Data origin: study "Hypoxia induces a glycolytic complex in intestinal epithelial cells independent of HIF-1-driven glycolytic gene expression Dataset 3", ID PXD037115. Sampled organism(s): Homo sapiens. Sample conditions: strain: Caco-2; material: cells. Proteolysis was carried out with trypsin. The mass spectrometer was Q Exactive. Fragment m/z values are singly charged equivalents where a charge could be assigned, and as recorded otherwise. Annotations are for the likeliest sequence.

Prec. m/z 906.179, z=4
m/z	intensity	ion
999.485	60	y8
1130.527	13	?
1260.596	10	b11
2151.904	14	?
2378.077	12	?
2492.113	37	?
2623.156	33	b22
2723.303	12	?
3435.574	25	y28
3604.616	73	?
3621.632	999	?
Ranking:
1. ADAQQNKFNKDQQSAFYEILNM[Oxidation]PNLNEEQR with a sodium ion in place of a proton (+21.982 Da) (unlocalised), probability 40%
Neutral mass: 3620.687 Da